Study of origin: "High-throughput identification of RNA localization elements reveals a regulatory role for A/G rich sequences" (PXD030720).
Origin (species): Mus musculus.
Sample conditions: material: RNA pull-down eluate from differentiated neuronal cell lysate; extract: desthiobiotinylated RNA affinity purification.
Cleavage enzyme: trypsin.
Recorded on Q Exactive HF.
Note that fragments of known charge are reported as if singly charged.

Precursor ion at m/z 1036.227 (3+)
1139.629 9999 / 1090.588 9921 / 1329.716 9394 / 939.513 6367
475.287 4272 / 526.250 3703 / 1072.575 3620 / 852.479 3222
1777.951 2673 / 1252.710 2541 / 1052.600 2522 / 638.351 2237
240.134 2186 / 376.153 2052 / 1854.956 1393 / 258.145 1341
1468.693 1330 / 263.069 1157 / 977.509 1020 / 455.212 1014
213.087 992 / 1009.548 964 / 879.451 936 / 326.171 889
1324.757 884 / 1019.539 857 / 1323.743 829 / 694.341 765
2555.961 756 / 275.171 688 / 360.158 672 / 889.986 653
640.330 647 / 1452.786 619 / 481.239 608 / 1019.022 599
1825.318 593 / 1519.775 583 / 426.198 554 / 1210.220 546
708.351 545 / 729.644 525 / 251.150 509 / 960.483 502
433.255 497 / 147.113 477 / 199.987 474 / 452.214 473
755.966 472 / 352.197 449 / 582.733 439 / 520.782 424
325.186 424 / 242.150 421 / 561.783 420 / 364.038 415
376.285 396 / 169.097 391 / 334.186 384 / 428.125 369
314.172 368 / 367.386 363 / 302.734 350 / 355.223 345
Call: LHTVPEAQTLPAAPDLEALSLSTLYSIQK
Confidence: 99%
Runners-up: none
Explained intensity: 80%
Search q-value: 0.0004
Protein match: RING finger protein unkempt homolog (Unk, Q8BL48)
Species: Mus musculus
Neutral mass: 3105.659 Da
Marked peaks: {"147.113": "y1+", "169.097": "int. PA", "213.087": "int. PD", "240.134": "int. PAA", "242.150": "int. IQ", "251.150": "b2+", "258.145": "y2-NH3+", "275.171": "y2+", "314.172": "int. LEA", "326.171": "int. VPE", "334.186": "b3-H2O+", "352.197": "b3+", "426.198": "int. PEAQ", "433.255": "b4-H2O+", "452.214": "int. PAAPD", "455.212": "int. PDLE", "475.287": "y4+", "526.250": "int. PDLEA", "638.351": "y5+", "640.330": "int. PEAQTL", "852.479": "y7+", "939.513": "y8+", "960.483": "b9-NH3+", "977.509": "b9+", "1052.600": "y9+", "1072.575": "b10-H2O+", "1090.588": "b10+", "1139.629": "y10+", "1252.710": "y11+", "1323.743": "y12+", "1324.757": "y12+ isotope", "1329.716": "b13+", "1452.786": "y13+", "1777.951": "y16+", "1854.956": "b18+"}